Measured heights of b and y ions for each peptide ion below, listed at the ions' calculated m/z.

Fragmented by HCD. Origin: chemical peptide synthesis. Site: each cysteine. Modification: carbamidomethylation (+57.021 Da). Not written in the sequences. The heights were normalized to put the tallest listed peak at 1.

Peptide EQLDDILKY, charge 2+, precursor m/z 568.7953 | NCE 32
[
182.081[0.54] <y1>
258.108[0.31] <b2>
310.176[1.00] <y2>
371.193[0.04] <b3>
423.260[0.28] <y3>
440.245[0.03] <y7 2+>
486.219[0.01] <b4>
536.344[0.11] <y4>
601.246[0.03] <b5>
651.371[0.20] <y5>
714.330[0.05] <b6>
766.398[0.45] <y6>
827.415[0.02] <b7>
879.482[0.42] <y7>
1007.541[0.01] <y8>
]

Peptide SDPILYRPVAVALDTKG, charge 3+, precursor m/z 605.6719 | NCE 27
[
203.066[0.17] <b2>
204.134[0.06] <y2>
300.119[0.10] <b3>
305.182[0.27] <y3>
413.203[0.08] <b4>
420.209[0.04] <y4>
526.287[0.06] <b5>
533.293[0.06] <y5>
563.833[0.06] <y11 2+>
604.330[0.08] <y6>
606.343[0.10] <b11 2+>
645.364[0.40] <y12 2+>
701.906[1.00] <y13 2+>
758.448[0.29] <y14 2+>
806.975[0.58] <y15 2+>
970.557[0.04] <y10>
]

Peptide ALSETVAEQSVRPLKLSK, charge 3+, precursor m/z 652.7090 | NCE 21
[
147.113[0.03] <y1>
185.128[0.31] <b2>
272.160[0.07] <b3>
401.203[0.03] <b4>
502.251[0.05] <b5>
578.364[0.03] <y10 2+>
601.319[0.04] <b6>
636.333[0.03] <b12 2+>
642.885[0.09] <y11 2+>
672.356[0.01] <b7>
678.404[0.32] <y12 2+>
727.938[0.24] <y13 2+>
778.462[0.28] <y14 2+>
842.983[0.16] <y15 2+>
886.499[1.00] <y16 2+>
]

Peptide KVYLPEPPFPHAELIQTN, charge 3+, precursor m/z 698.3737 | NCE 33
[
133.061[1.00] <y1>
228.171[0.08] <b2>
234.108[0.79] <y2>
301.189[0.01] <b5 2+>
362.167[0.05] <y3>
365.710[0.01] <b6 2+>
391.234[0.09] <b3>
414.237[0.01] <b7 2+>
504.318[0.35] <b4>
601.371[0.02] <b5>
653.353[0.07] <b11 2+>
688.872[0.06] <b12 2+>
730.413[0.19] <b6>
753.393[0.32] <b13 2+>
809.935[0.32] <b14 2+>
827.466[0.01] <b7>
866.477[0.10] <b15 2+>
930.506[0.04] <b16 2+>
1071.587[0.06] <b9>
]

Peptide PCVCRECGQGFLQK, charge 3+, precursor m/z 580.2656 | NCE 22
[
147.113[0.21] <y1>
258.091[0.30] <b2>
275.171[0.06] <y2>
357.159[0.07] <b3>
388.255[0.03] <y3>
401.670[0.06] <b6 2+>
481.686[0.04] <b7 2+>
510.196[0.02] <b8 2+>
517.190[0.02] <b4>
592.345[0.07] <y5>
602.736[0.09] <b10 2+>
611.803[0.02] <y10 2+>
676.271[0.24] <b11 2+>
691.819[0.22] <y11 2+>
732.813[0.22] <b12 2+>
741.353[1.00] <y12 2+>
777.425[0.03] <y7>
796.842[0.21] <b13 2+>
821.368[0.67] <y13 2+>
937.456[0.02] <y8>
]

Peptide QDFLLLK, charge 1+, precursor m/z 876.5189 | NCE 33
[
147.113[0.15] <y1>
244.093[0.31] <b2>
260.197[0.19] <y2>
373.281[0.29] <y3>
391.161[1.00] <b3>
486.365[0.14] <y4>
504.245[0.62] <b4>
617.329[0.23] <b5>
633.433[0.22] <y5>
730.413[0.05] <b6>
748.460[0.03] <y6>
]